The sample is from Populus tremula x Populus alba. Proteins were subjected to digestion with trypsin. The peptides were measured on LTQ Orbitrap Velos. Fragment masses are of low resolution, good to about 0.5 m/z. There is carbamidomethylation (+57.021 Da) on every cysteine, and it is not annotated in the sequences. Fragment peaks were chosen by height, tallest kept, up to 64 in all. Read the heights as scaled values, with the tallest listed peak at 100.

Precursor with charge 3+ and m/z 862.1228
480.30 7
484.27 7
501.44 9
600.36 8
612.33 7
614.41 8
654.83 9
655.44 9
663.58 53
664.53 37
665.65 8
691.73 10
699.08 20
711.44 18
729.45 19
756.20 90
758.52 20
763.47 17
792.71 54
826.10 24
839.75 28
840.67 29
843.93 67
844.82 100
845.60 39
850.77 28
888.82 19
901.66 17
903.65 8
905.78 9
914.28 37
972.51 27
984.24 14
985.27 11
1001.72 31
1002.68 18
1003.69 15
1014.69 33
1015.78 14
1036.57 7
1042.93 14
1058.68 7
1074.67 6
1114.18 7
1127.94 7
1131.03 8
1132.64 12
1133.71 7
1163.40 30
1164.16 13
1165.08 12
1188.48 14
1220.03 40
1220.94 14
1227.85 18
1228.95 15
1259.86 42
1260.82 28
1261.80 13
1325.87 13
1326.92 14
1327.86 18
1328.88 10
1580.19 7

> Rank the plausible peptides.
- YPLNEELLTDAPNINESAVQLIK | high, 99%

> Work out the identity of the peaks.
y(14)++ = 756.20, b(14)++ = 792.71, y(12)++ = 663.58, b(11) = 1259.86, b(22)++ = 1220.03, b(16)++ = 914.28, y(9) = 1001.72, b(21)++ = 1163.40, b(15)-H2O++ = 840.67, b(11) 13C = 1260.82, b(8) = 972.51, y(7) = 758.52, y(13)++ = 699.08, b(6)-NH3 = 729.45, y(9) 13C = 1002.68, b(18)-H2O++ = 984.24, b(10) = 1188.48, b(19)++ = 1042.93, y(12) = 1325.87, y(4) = 501.44, y(5) or b(5)-NH3 = 600.36, y(4)-NH3 = 484.27

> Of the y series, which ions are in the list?
y4, y7, y9, y12, y13 and y14.

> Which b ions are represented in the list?
b8, b10, b11, b14, b16, b19, b21 and b22.

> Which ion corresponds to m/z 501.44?
m/z 501.44 is identified as y(4), representing the last 4 residues (QLIK), charge 1+.

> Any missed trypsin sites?
None present.